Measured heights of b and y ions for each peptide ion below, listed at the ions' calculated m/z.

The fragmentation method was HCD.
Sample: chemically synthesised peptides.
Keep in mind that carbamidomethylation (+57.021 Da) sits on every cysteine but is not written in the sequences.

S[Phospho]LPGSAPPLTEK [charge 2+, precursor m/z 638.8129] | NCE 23
[281.090,1][b2] [377.203,1][y3] [498.772,100][y10²⁺] [555.314,1][y11²⁺] [684.393,13][y6]
[755.430,5][y7] [842.462,2][y8] [899.483,5][y9] [996.536,8][y10]

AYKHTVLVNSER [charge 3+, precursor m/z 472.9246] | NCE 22
[175.119,4][y1] [235.108,8][b2] [253.122,3][y4²⁺] [301.158,9][b5²⁺] [302.656,11][y5²⁺]
[304.162,2][y2] [350.692,45][b6²⁺] [359.198,15][y6²⁺] [391.194,18][y3] [407.235,53][b7²⁺]
[408.732,2][y7²⁺] [456.769,49][b8²⁺] [459.256,2][y8²⁺] [500.262,4][b4] [505.237,100][y4]
[513.790,8][b9²⁺] [527.786,7][y9²⁺] [557.306,2][b10²⁺] [591.833,22][y10²⁺] [601.309,9][b5]
[604.305,63][y5] [621.828,2][b11²⁺] [673.365,7][y11²⁺] [700.378,17][b6] [717.389,62][y6]
[813.462,10][b7] [816.457,3][y7] [912.530,2][b8] [917.505,1][y8]

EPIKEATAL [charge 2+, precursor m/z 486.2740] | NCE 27
[132.102,100][y1] [203.139,60][y2] [227.103,1][b2] [304.187,7][y3] [385.208,1][b7²⁺]
[420.727,1][b8²⁺] [421.753,10][y8²⁺] [504.266,2][y5] [597.324,1][b5] [632.361,29][y6]
[668.361,1][b6] [745.445,10][y7] [769.409,3][b7] [840.446,8][b8]

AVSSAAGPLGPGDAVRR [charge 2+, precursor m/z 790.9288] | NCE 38
[171.113,51][b2] [175.119,100][y1] [258.145,22][b3] [331.220,4][y2] [345.177,9][b4]
[414.228,16][y8²⁺] [416.214,15][b5] [430.288,2][y3] [470.770,2][y9²⁺] [487.251,7][b6]
[501.326,83][y4] [519.296,37][y10²⁺] [544.273,7][b7] [547.807,41][y11²⁺] [583.325,26][y12²⁺]
[616.353,4][y5] [618.844,17][y13²⁺] [641.325,4][b8] [662.360,13][y14²⁺] [673.374,2][y6]
[705.876,44][y15²⁺] [754.409,12][b9] [755.410,8][y16²⁺] [770.427,17][y7] [811.431,17][b10]
[827.448,21][y8] [940.532,4][y9] [1037.585,14][y10] [1080.532,6][b13] [1094.607,19][y11]
[1165.644,10][y12] [1323.713,2][y14] [1406.739,10][b16] [1410.745,2][y15]

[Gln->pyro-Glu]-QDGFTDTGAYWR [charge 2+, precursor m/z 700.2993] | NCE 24
[361.198,61][y2] [431.156,42][b4] [485.225,6][y8²⁺] [524.262,64][y3] [532.204,61][b5]
[558.759,6][y9²⁺] [595.299,23][y4] [647.231,11][b6] [652.320,88][y5] [748.278,36][b7]
[753.368,85][y6] [805.300,10][b8] [868.395,100][y7] [876.337,19][b9] [969.442,85][y8]

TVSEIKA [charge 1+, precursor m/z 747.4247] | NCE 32
[201.123,67][b2] [218.150,62][y2] [288.155,26][b3] [331.234,38][y3] [417.198,100][b4]
[460.277,6][y4] [530.282,19][b5] [547.309,30][y5]